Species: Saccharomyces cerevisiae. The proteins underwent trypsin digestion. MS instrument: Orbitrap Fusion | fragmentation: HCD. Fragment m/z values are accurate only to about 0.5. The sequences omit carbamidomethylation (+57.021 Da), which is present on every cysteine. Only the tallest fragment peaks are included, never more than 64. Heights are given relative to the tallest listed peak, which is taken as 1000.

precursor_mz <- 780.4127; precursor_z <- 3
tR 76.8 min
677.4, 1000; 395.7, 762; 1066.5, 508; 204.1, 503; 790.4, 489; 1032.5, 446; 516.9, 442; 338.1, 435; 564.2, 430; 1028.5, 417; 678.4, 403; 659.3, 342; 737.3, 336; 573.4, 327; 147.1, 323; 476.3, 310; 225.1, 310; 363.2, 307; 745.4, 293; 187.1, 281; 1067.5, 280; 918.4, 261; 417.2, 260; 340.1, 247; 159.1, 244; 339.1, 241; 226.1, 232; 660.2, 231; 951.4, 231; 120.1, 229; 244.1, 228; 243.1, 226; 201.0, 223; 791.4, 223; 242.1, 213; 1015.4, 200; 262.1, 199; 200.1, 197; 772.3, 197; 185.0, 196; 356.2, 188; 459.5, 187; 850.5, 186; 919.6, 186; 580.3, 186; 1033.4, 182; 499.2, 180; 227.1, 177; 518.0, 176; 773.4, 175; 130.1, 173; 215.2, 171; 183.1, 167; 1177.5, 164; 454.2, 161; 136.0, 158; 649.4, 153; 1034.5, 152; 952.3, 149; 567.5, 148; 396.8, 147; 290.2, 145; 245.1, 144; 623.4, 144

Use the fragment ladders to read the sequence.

With a charge of 3+, the precursor at m/z 780.4127 amounts to 2338.216 Da as a neutral molecule.

Starting from water plus a proton (19.018), the y series reads from the C-terminus:
y1 147.1: +128.1 = K/Q
y2 262.1: +115.0 = D
y3 363.2: +101.1 = T
y4 476.3: +113.1 = L/I
y5 623.4: +147.1 = F
y6 737.3: +113.9 = N
y7 850.5: +113.2 = L/I
y8 951.4: +100.9 = T
y9 1066.5: +115.1 = D
Delta mass, final y ion to intact peptide (MH+): 1272.7 = residues left unassigned

b series read N-terminus first; origin at a proton (1.007):
b2 225.1: +224.1 = maybe H + S; order not shown
b3 338.1: +113.0 = L/I
b5 564.2: +226.1 = maybe E + P, or L/I + L/I; order not shown
b6 677.4: +113.2 = L/I
b7 790.4: +113.0 = L/I
b8 918.4: +128.0 = K/Q
b9 1032.5: +114.1 = N

From b 1032.5, y 1066.5 and the neutral mass: 241.2 = maybe K/Q + L/I; order not shown

These steps get as far as <gap 224.1>L<gap 226.1>LL(K/Q)N<gap 241.2>DTLNFLTD(K/Q), leaving the gaps open. Read L as L or I.

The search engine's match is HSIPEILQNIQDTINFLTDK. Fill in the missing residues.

The gap of 224.1 is HS, calculated 224.091.
The gap of 226.1 is PE, calculated 226.095.
The gap of 241.2 is IQ, calculated 241.143.
Whole peptide: calculated 2338.217 Da, measured 2338.216.

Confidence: 0.99
Labelled peaks:
120.1: Imm-F
130.1: y1-NH3
147.1: y1
225.1: b2
244.1: y2-H2O
262.1: y2
338.1: b3
363.2: y3
395.7: b7²⁺
417.2: b4-H2O
476.3: y4
516.9: b9²⁺
564.2: b5
573.4: b10²⁺
623.4: y5
659.3: b6-H2O
677.4: b6
678.4: b6 iso1
737.3: y6
745.4: b13²⁺
772.3: b7-H2O
790.4: b7
791.4: b7 iso1
850.5: y7
918.4: b8
919.6: b8 iso1
951.4: y8
952.3: y8 iso1
1032.5: b9
1033.4: b9 iso1
1066.5: y9
1067.5: y9 iso1
1177.5: y10-NH3